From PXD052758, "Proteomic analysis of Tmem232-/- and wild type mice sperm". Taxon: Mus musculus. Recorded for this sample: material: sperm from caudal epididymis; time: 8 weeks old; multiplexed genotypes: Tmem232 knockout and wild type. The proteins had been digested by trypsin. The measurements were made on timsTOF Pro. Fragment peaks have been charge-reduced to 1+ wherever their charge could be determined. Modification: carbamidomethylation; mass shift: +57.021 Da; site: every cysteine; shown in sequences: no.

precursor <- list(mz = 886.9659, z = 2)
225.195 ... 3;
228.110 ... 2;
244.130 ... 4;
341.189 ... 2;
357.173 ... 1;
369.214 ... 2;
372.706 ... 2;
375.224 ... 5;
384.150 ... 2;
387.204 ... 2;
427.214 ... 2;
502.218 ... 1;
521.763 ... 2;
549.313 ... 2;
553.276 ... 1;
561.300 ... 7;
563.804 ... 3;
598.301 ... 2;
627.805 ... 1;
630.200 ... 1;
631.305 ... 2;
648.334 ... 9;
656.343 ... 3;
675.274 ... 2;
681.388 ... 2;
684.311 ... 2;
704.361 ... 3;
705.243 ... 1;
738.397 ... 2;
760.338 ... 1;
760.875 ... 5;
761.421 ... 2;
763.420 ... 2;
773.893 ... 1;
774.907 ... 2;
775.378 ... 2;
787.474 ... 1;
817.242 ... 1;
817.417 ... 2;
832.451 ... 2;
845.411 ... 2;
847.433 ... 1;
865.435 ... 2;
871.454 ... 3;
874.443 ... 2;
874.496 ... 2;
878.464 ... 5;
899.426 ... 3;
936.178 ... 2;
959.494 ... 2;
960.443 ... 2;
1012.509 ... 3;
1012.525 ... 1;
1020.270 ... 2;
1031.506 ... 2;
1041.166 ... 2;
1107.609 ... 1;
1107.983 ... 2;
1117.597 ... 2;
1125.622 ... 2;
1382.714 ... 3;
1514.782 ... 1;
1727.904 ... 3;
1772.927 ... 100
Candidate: [Delta:H(2)C(2)]-ILDKCNEIISWLDK
Certainty: 0.90
Precursor error: -0.3 ppm; Cleavages seen: 8 of 13; Protein's organism: Mus musculus; Residues whose order the peaks leave open: D3-C5, N6-E7, L12-K14
Fragment annotation: 225.195 [a2], 244.130 [y2-H2O], 375.224 [y3], 387.204 [internal-ISW], 561.300 [y4], 598.301 [b10-NH3²⁺], 631.305 [y5-NH3], 648.334 [y5], 656.343 [b5], 760.875 [y12²⁺], 761.421 [y6], 817.417 [y13²⁺], 874.496 [y7], 878.464 [parent-NH3²⁺], 899.426 [b7], 1012.509 [b8], 1117.597 [y9], 1772.927 [parent]